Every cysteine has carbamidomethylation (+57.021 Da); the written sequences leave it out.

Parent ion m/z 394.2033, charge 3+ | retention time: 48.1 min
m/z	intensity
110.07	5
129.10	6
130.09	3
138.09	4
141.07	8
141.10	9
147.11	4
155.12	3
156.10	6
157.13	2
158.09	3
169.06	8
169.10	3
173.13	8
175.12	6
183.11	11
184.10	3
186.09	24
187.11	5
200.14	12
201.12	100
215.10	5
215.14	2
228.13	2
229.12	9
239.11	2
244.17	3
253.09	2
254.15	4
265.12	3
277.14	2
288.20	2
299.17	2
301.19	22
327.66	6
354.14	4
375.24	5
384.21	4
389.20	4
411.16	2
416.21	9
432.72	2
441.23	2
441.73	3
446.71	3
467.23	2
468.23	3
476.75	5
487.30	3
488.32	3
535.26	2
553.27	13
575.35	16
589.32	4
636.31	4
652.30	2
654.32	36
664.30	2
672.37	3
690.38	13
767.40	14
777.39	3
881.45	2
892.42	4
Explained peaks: 110.07 (imm H) | 129.10 (y1-H2O) | 130.09 (y1-NH3) | 147.11 (y1) | 158.09 (int. AN-CO) | 186.09 (int. AN) | 200.14 (int. NI-CO) | 201.12 (a2) | 215.14 (int. IT) | 228.13 (int. NI) | 229.12 (b2) | 239.11 (int. TH) | 244.17 (y2) | 253.09 (int. HD) | 277.14 (y5^2+) | 299.17 (int. LAN) | 301.19 (y3) | 327.66 (y6^2+) | 354.14 (int. THD) | 384.21 (y7^2+) | 411.16 (int. THDG) | 416.21 (y4) | 432.72 (y8-NH3^2+) | 441.23 (y8^2+) | 467.23 (int. ITHD) | 468.23 (y9-NH3^2+) | 476.75 (y9^2+) | 535.26 (y5-H2O) | 553.27 (y5) | 636.31 (y6-H2O) | 654.32 (y6) | 767.40 (y7) | 881.45 (y8)
Call: DLANITHDGPK
Chance of being right: 0.99
Formula: C50H81N15O18
Monoisotopic mass: 1179.5884 Da
Precursor mass error: -0.3 ppm
Explained intensity: 66%
Backbone bonds with an ion: 9 of 10

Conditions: Source organism: Homo sapiens. Sample details: material: ejaculated spermatozoa. Enzyme used for proteolysis: trypsin. The peptide ions were fragmented by HCD.